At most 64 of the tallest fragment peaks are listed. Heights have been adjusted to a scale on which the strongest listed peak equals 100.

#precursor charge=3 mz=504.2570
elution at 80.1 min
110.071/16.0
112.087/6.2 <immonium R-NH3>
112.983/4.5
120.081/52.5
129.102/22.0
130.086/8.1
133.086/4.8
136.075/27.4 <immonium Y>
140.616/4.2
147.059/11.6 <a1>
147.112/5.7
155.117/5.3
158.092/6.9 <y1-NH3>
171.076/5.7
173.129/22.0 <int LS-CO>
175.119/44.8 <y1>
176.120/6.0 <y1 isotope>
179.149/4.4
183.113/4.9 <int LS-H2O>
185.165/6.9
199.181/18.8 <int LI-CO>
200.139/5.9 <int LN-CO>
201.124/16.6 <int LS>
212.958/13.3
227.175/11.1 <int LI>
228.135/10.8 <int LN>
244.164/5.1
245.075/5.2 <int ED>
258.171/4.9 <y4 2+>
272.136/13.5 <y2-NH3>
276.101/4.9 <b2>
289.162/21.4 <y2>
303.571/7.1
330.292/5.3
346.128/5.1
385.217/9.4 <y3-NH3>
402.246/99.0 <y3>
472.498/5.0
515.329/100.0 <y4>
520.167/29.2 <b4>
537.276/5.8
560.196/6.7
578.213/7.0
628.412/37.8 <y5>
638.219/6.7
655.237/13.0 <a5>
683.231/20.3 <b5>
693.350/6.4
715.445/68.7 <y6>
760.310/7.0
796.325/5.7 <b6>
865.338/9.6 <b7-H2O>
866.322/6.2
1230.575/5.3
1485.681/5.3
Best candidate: C(+71.04)TEDYLSLILNR
ID confidence: 99%
Mods: propionamide on C1; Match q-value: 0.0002; Protein: Albumin (ALB, P02769); Residues: 471-482; Species: Bos taurus; Neutral mass: 1509.749 Da; Cleavage: one end was not made by the enzyme; Residues the ladder does not order: C1-T2, E3-D4

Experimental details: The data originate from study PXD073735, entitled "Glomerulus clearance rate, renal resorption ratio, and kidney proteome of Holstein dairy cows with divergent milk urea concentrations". The biological source of the sample is Bos taurus. Recorded for this sample: strain: German Holstein; material: kidney cortex and medulla; medium: total mixed ration, 15% crude protein. Enzymatic digestion was performed using trypsin. Spectrometer: Q Exactive HF.